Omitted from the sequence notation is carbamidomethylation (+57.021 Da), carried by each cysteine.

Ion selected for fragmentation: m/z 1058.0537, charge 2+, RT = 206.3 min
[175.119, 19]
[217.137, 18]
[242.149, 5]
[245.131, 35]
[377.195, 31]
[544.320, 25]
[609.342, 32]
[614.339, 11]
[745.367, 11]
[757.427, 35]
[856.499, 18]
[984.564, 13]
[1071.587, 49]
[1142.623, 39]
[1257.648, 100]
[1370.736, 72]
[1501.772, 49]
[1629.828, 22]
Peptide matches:
1. LMLQQMIDASQVNVNGVVR | weak, 50%
2. IMLQQMIDASQVNVNGVVR | weak, 50%
The I/L forms fit the peaks equally well.
Neutral mass: 2114.093 Da
What each peak is (top candidate): 175.119 is y1, 217.137 is a2, 242.149 is int. LQ, 245.131 is b2, 544.320 is y5, 614.339 is b5, 745.367 is b6, 757.427 is y7, 856.499 is y8, 984.564 is y9, 1071.587 is y10, 1142.623 is y11, 1257.648 is y12, 1370.736 is y13, 1501.772 is y14, 1629.828 is y15

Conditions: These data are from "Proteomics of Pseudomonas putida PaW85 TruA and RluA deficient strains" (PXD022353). Source organism: Pseudomonas putida KT2440. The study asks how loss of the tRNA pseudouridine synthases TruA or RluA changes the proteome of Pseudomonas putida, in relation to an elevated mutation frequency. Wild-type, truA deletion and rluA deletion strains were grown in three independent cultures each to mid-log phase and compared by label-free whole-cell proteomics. Experimental condition: strain: PaW85 (KT2440 isogenic); material: whole cells; genotype: truA deletion; medium: M9 glucose + casamino acids; time: mid-log phase. Enzyme used for proteolysis: trypsin. The experiment used LTQ Orbitrap XL as its mass spectrometer.